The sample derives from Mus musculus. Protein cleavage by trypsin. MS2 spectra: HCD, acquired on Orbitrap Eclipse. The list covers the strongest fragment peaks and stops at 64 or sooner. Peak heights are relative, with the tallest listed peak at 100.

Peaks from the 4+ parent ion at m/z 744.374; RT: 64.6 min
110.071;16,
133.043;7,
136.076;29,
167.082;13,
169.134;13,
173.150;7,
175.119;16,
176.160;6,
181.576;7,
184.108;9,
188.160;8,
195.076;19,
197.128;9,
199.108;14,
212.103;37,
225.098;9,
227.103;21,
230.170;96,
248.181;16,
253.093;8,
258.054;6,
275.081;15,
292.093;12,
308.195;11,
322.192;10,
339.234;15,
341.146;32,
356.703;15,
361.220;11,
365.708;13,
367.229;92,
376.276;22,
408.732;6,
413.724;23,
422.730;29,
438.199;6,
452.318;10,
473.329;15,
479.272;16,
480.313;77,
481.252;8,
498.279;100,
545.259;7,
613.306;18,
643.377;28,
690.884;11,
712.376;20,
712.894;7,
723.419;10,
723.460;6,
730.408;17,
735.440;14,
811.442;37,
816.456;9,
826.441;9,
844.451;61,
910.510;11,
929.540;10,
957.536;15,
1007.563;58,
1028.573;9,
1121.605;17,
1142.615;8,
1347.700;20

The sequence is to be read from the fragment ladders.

The precursor's neutral mass is 2973.467 Da, given m/z 744.374 and charge 4+.

Stepping through the y ions from the C-terminus, beginning from water plus a proton (19.018):
y1 175.119: +156.101 = R
y3 361.220: +186.101 = a mass that would fit S + V
y4 498.279: +137.059 = H
y5 613.306: +115.027 = D
y6 712.376: +99.070 = V
y7 811.442: +99.066 = V
y8 910.510: +99.068 = V
y9 1007.563: +97.053 = P
y10 1121.605: +114.042 = N
y12 1347.700: +226.095 = a mass that would fit E + P
Step from the last y ion to MH+: 1626.77 = a stretch of undetermined residues

b ladder from the N-terminus, baseline proton = 1.007:
b1 367.229: +366.222 = H with the terminal +229.16
b2 480.313: +113.084 = L/I
b3 643.377: +163.064 = Y
b4 730.408: +87.031 = S
b5 844.451: +114.043 = N
b6 957.536: +113.085 = L/I
b7 1028.573: +71.037 = A
b8 1142.615: +114.042 = N

Given the precursor mass, the b ion at 1142.615 and the y ion at 1347.700 break bonds that are 485.17 apart: a stretch of undetermined residues

Combined: [+229.1629]-HLYSNLAN<485.17><226.095>NPVVVDH<186.101>R. These steps give only the mass of each gap. I and L are not distinguished.

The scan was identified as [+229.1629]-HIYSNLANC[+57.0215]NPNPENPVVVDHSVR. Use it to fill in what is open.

C[+57.0215]NPN weighs 485.169, for the gap of 485.17.
PE weighs 226.095, for the gap of 226.095.
SV weighs 186.100, for the gap of 186.101.
Its calculated mass is 2973.472 Da, and the precursor gives 2973.467.

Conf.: very high, 99%
Ion assignments: 110.071 = imm. H | 133.043 = imm. C(cam) | 136.076 = imm. Y | 169.134 = int(PV-CO) | 175.119 = y1 | 184.108 = int(NP-CO) | 197.128 = int(PV) | 199.108 = int(PE-CO) | 212.103 = int(NP) | 225.098 = int(HS) | 227.103 = int(PE) | 230.170 = tag ion | 253.093 = int(DH) | 275.081 = int(NC[+57.0215]) | 322.192 = b3^2 | 339.234 = a1 | 341.146 = int(NPE) | 356.703 = b4-H2O^2 | 361.220 = y3 | 365.708 = b4^2 | 367.229 = b1 | 413.724 = b5-H2O^2 | 422.730 = b5^2 | 438.199 = int(PNPE) | 452.318 = a2 | 479.272 = b6^2 | 480.313 = b2 | 481.252 = y4-NH3 | 498.279 = y4 | 613.306 = y5 | 643.377 = b3 | 712.376 = y6 | 730.408 = b4 | 811.442 = y7 | 816.456 = a5 | 826.441 = b5-H2O | 844.451 = b5 | 910.510 = y8 | 929.540 = a6 | 957.536 = b6 | 1007.563 = y9 | 1028.573 = b7 | 1121.605 = y10 | 1142.615 = b8 | 1347.700 = y12